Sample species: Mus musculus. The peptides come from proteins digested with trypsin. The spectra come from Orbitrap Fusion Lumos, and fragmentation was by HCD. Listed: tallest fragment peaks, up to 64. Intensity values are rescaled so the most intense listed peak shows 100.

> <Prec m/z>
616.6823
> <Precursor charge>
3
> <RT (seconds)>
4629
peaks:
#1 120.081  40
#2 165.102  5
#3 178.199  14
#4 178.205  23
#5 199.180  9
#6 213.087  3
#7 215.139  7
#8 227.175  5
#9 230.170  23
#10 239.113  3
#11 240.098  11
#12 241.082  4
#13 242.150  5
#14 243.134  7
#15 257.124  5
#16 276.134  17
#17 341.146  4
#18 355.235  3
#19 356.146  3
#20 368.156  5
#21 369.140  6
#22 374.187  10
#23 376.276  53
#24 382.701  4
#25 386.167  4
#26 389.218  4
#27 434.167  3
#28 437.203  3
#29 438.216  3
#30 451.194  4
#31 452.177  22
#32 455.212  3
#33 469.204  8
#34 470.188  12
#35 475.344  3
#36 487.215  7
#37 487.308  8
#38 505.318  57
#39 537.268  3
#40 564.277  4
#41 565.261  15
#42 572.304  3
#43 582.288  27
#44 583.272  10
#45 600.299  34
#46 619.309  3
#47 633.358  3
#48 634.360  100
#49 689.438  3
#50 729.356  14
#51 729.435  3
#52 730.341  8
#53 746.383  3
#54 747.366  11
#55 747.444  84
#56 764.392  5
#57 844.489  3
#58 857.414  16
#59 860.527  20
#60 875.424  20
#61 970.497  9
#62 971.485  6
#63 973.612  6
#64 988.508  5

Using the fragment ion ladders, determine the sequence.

Precursor neutral mass is 1847.025 Da (m/z 616.6823, charge state 3+).

y series read C-terminus first; origin at water plus a proton (19.018):
y1 376.276: +357.258 = K(+229.16)
y2 505.318: +129.042 = E
y3 634.360: +129.042 = E
y4 747.444: +113.084 = L/I
y5 860.527: +113.083 = L/I
y6 973.612: +113.085 = L/I
Taking the last y ion from MH+ leaves 874.42 = a gap, not read here

The b series is read from the N-terminus and starts from a proton (1.007):
b2 257.124: +256.117 = tentatively Q + Q
b3 386.167: +129.043 = E
b4 487.215: +101.048 = T
b5 600.299: +113.084 = L/I
b6 747.366: +147.067 = F
b7 875.424: +128.058 = Q
b8 988.508: +113.084 = L/I

That gives <256.117>ETLFQLLLEEK(+229.16); these steps do not settle the rest. Any L could be I.

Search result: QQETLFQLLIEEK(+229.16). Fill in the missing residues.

256.117 Da is QQ, whose residues add up to 256.117.
Calculated mass 1847.024 Da; observed 1847.025 Da.

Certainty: 99%
Annotation: imm(F) at 120.08, LL-CO internal at 199.18, TL internal at 215.14, LL internal at 227.18, whole tag at 230.17, b2-H2O at 239.11, b2-NH3 at 240.10, QL internal at 242.15, IE internal at 243.13, b2 at 257.12, FQ internal at 276.13, QLL internal at 355.24, b3-H2O at 368.16, b3-NH3 at 369.14, y1 at 376.28, b3 at 386.17, LFQ internal at 389.22, b4-H2O at 469.20, b4-NH3 at 470.19, b4 at 487.22, y6++ at 487.31, y2 at 505.32, a5 at 572.30, b5-H2O at 582.29, b5-NH3 at 583.27, b5 at 600.30, y3 at 634.36, b6-H2O at 729.36, y4-H2O at 729.44, b6-NH3 at 730.34, b6 at 747.37, y4 at 747.44, b7-H2O at 857.41, y5 at 860.53, b7 at 875.42, b8-H2O at 970.50, b8-NH3 at 971.49, y6 at 973.61, b8 at 988.51